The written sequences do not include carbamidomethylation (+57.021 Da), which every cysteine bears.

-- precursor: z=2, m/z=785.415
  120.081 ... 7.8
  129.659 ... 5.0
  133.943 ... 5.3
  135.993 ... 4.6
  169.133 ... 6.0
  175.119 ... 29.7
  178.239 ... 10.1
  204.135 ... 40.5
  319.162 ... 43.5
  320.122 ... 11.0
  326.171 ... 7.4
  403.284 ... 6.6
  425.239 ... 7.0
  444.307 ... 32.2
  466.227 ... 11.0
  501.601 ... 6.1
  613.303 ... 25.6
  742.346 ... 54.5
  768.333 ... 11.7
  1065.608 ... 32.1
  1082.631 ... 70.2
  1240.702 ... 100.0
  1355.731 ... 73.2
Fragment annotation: {"y1": 175.119, "y3": 444.307, "y9": 1082.631, "y11": 1240.702, "y12": 1355.731, "y9-17": 1065.608, "internal PVE": 326.171, "internal PVEV": 425.239}
Top candidate: VDDSAPVEVVDLRR (prob. 0.90)
Formula: C66H112N20O24
Matched intensity: 59%
Bonds covered: 5 of 13
Protein match: STAM-binding protein-like A (LOC113500727, A0A7E5W9U2)
Protein's organism: Trichoplusia ni
Stretches of unproven order: V1-D2, S4-A5, P6-D11, L12-R13

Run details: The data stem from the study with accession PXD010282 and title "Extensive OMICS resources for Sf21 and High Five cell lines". The study's record names Spodoptera frugiperda and Trichoplusia ni. Experimental condition: strain: High Five; material: cells; extract: tryptic peptides, high pH reversed-phase prefractionated; method: MaxQuant Andromeda peak list, HCD FTMS. Proteins were subjected to digestion with trypsin. Fragment peaks have been charge-reduced to 1+ wherever their charge could be determined.